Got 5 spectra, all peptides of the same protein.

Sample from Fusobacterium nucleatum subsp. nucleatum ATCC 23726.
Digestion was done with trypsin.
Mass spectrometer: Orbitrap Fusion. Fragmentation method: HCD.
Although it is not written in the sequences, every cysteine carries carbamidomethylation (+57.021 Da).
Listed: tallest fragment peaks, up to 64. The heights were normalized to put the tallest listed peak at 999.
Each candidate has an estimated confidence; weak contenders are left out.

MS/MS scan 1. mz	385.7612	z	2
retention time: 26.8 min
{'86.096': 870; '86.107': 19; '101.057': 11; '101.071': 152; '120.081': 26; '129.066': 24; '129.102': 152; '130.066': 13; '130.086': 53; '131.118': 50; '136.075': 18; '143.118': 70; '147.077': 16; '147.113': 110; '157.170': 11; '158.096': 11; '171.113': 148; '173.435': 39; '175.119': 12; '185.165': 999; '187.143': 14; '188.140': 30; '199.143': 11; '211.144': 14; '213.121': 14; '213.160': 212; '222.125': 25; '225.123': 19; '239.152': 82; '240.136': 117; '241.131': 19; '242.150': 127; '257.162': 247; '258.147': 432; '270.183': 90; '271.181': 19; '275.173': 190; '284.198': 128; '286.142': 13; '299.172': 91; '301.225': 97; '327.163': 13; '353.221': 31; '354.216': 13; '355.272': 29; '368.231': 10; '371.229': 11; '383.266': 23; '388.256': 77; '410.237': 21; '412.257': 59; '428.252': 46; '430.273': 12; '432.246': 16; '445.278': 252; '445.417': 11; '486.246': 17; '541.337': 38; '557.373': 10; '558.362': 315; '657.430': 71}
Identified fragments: [(147.113, "y(1) +K"), (275.173, "y(2) +Q"), (388.256, "y(3) +L"), (445.278, "y(4) +G"), (558.362, "y(5) +L"), (657.430, "y(6) +V"), (213.160, "b(2) +LV"), (383.266, "b(4) +LG"), (129.102, "y(1)-H2O"), (130.086, "y(1)-NH3"), (257.162, "y(2)-H2O"), (258.147, "y(2)-NH3"), (371.229, "y(3)-NH3"), (428.252, "y(4)-NH3"), (541.337, "y(5)-NH3"), (185.165, "a(2)"), (355.272, "a(4)"), (143.118, "internal LG-CO"), (171.113, "internal LG"), (242.150, "internal LQ"), (270.183, "internal VLG"), (284.198, "internal LGL"), (299.172, "internal GLQ"), (412.257, "internal LGLQ"), (86.096, "imm(L/I)"), (101.071, "imm(Q)")]
Rank 1: LVLGLQK, 99%

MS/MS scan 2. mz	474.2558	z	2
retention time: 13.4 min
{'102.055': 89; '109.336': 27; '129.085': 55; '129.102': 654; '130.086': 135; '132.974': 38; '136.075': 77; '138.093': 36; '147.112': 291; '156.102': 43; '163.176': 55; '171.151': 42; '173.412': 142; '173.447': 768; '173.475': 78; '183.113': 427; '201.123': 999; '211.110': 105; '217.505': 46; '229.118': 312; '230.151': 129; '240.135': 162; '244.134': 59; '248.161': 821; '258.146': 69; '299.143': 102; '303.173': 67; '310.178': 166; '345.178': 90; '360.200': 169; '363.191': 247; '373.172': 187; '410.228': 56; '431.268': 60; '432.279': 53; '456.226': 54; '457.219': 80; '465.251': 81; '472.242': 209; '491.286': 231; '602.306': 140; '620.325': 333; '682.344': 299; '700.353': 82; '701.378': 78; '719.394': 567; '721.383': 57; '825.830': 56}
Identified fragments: [(147.112, "y(1) +K"), (248.161, "y(2) +T"), (363.191, "y(3) +D"), (491.286, "y(4) +K"), (620.325, "y(5) +E"), (719.394, "y(6) +V"), (360.200, "y(6)²⁺"), (229.118, "b(2) +EV"), (700.353, "b(6)"), (129.102, "y(1)-H2O"), (130.086, "y(1)-NH3"), (230.151, "y(2)-H2O"), (345.178, "y(3)-H2O"), (701.378, "y(6)-H2O"), (211.110, "b(2)-H2O"), (310.178, "b(3)-H2O"), (682.344, "b(6)-H2O"), (102.055, "a(1)"), (201.123, "a(2)"), (465.251, "precursor-H2O²⁺"), (240.135, "internal EK-H2O"), (258.146, "internal EK"), (373.172, "internal EKD"), (472.242, "internal VEKD")]
Rank 1: EVVEKDTK, 99%

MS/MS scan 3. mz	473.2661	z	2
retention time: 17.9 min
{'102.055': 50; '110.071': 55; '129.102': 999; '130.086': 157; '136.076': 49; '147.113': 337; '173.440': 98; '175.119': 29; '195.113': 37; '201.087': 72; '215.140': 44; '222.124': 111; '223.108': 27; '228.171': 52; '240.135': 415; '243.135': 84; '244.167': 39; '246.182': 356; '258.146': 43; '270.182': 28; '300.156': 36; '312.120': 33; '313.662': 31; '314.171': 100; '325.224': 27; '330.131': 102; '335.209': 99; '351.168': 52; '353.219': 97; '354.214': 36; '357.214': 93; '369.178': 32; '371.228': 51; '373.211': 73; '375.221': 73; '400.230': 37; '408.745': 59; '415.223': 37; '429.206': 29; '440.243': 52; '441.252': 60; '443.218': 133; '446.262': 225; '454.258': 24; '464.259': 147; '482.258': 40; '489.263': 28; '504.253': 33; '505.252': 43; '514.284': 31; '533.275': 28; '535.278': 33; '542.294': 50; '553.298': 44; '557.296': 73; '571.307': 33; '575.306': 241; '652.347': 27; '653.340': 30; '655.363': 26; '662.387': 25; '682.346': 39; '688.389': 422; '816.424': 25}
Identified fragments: [(147.113, "y(1) +K"), (246.182, "y(2) +V"), (375.221, "y(3) +E"), (446.262, "y(4) +A"), (575.306, "y(5) +E"), (688.389, "y(6) +L"), (408.745, "y(7)²⁺ +K"), (258.146, "b(2) +EK"), (371.228, "b(3) +L"), (571.307, "b(5) +EA"), (129.102, "y(1)-H2O"), (130.086, "y(1)-NH3"), (228.171, "y(2)-H2O"), (357.214, "y(3)-H2O"), (557.296, "y(5)-H2O"), (400.230, "y(7)-NH3²⁺"), (240.135, "b(2)-H2O"), (353.219, "b(3)-H2O"), (482.258, "b(4)-H2O"), (553.298, "b(5)-H2O"), (682.346, "b(6)-H2O"), (102.055, "a(1)"), (464.259, "precursor-H2O²⁺"), (201.087, "internal EA"), (215.140, "internal LE-CO"), (243.135, "internal LE"), (300.156, "internal AEV"), (312.120, "internal EAE-H2O"), (314.171, "internal LEA"), (330.131, "internal EAE")]
Rank 1: EKLEAEVK, 99%

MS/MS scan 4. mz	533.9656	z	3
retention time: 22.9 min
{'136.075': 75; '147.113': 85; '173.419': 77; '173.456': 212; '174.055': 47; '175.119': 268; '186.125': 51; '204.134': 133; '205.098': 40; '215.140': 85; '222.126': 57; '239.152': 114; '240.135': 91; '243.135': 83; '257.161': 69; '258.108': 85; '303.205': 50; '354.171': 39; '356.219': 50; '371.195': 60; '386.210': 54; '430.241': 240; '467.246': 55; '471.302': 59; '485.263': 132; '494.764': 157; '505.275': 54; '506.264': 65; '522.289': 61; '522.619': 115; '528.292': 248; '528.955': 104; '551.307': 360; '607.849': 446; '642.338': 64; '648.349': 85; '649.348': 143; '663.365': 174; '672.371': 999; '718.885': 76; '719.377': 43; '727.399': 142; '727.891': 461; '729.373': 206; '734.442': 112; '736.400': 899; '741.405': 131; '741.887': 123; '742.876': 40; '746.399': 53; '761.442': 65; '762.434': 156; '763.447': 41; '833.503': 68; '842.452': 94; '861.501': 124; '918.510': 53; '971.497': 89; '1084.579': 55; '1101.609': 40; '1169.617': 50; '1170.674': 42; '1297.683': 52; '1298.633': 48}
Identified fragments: [(175.119, "y(1) +R"), (746.399, "y(6)"), (430.241, "y(7)²⁺ +I"), (494.764, "y(8)²⁺ +E"), (1101.609, "y(9) +L"), (551.307, "y(9)²⁺"), (607.849, "y(10)²⁺ +I"), (672.371, "y(11)²⁺ +E"), (736.400, "y(12)²⁺ +Q"), (257.161, "b(2) +KQ"), (386.210, "b(3) +E"), (741.405, "b(6) +ILE"), (528.292, "b(9)²⁺ +ISN"), (642.338, "y(5)-NH3"), (729.373, "y(6)-NH3"), (842.452, "y(7)-NH3"), (971.497, "y(8)-NH3"), (1084.579, "y(9)-NH3"), (663.365, "y(11)-H2O²⁺"), (727.399, "y(12)-H2O²⁺"), (727.891, "y(12)-NH3²⁺"), (239.152, "b(2)-H2O"), (240.135, "b(2)-NH3"), (215.140, "internal EI-CO"), (243.135, "internal EI"), (258.108, "internal QE"), (356.219, "internal EIL"), (371.195, "internal QEI"), (485.263, "internal EILE")]
Rank 1: KQEILEISNVRDR, 99%

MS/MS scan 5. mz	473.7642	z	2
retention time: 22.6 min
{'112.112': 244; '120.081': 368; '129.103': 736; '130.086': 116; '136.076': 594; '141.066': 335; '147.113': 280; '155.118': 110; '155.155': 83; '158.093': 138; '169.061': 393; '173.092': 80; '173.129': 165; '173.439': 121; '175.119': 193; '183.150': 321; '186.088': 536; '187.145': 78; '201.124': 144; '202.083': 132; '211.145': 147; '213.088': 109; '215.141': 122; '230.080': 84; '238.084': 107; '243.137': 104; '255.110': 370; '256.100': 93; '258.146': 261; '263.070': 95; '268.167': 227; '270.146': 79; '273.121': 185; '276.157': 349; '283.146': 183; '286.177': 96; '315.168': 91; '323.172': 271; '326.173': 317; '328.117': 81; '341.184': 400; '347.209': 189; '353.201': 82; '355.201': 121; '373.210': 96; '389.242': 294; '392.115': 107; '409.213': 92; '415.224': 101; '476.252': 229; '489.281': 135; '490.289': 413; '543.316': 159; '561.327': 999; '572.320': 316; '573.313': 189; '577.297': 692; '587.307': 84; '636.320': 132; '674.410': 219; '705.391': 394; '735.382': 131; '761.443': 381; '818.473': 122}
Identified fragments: [(147.113, "y(1) +K"), (276.157, "y(2) +E"), (389.242, "y(3) +L"), (490.289, "y(4) +T"), (561.327, "y(5) +A"), (674.410, "y(6) +I"), (761.443, "y(7) +S"), (186.088, "b(2) +AN"), (273.121, "b(3) +S"), (129.103, "y(1)-H2O"), (130.086, "y(1)-NH3"), (258.146, "y(2)-H2O"), (543.316, "y(5)-H2O"), (169.061, "b(2)-NH3"), (255.110, "b(3)-H2O"), (158.093, "a(2)"), (268.167, "internal IAT-H2O"), (286.177, "internal IAT"), (315.168, "internal NSI"), (373.210, "internal SIAT"), (415.224, "internal ATLE")]
Rank 1: ANSIATLEK, 99%

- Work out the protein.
  Lon protease (lon, Q8RHK0).

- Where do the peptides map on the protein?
  ANSIATLEK (27-35), LVLGLQK (43-49), KQEILEISNVRDR (174-186), EKLEAEVK (262-269), EVVEKDTK (552-559).

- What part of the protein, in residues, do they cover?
  45 of its 768 residues (6%).